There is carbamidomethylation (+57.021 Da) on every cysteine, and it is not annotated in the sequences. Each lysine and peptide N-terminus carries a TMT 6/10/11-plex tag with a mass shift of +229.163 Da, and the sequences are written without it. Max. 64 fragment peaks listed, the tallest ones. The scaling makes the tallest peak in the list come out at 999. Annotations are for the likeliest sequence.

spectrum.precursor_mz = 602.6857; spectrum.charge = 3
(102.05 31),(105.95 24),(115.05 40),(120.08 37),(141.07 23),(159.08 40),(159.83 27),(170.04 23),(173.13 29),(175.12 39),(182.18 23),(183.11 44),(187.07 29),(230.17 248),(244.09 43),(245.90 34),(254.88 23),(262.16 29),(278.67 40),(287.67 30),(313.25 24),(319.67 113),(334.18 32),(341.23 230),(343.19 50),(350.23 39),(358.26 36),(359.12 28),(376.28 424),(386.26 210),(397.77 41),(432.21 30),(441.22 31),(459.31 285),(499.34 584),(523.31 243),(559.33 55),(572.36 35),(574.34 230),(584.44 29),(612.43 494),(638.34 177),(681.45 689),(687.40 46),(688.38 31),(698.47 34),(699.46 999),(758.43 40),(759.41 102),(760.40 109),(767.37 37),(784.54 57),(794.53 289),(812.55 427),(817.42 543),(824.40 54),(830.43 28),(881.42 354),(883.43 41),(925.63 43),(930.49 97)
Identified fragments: 376.28 (y1 +K); 523.31 (y2 +M(ox)); 262.16 (y2^2); 638.34 (y3 +D); 319.67 (y3^2); 767.37 (y4 +E); 824.40 (y5 +G); 881.42 (y6 +G); 441.22 (y6^2); 386.26 (b2 +GV); 499.34 (b3 +I); 612.43 (b4 +I); 699.46 (b5 +S); 812.55 (b6 +I); 925.63 (b7 +I); 459.31 (y2-64); 574.34 (y3-64); 287.67 (y3-64^2); 760.40 (y5-64); 817.42 (y6-64); 432.21 (y6-18^2); 681.45 (b5-18); 794.53 (b6-18); 358.26 (a2); 784.54 (a6); 115.05 (internal-GG); 159.08 (internal-GE-28); 187.07 (internal-GE); 244.09 (internal-GGE); 359.12 (internal-GGED); 102.05 (imm. E); 230.17 (whole tag)
Leading candidate: GVIISIIGGEDM(ox)K 99%
PTMs: oxidation on M12; Molecular formula: C74[13C]8H142N16[15N]2O24S; Theoretical neutral mass: 1805.0374 Da; Explained intensity: 84%; Bonds covered: 11 of 12; Protein: Cell division protein FtsZ (ftsZ, A0A3T1CHA6); Position in protein: 263-275; Protein's organism: Qipengyuania flava; Neutral mass: 1805.035 Da; Order not fixed by the main ion series: G1-V2

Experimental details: Derived from Qipengyuania flava. Sample conditions: strain: 21-3; genome: CP032228; material: cells; genotype: wild type; medium: 2216E marine broth in artificial seawater. Digested with trypsin. Acquired on Q Exactive Plus with HCD.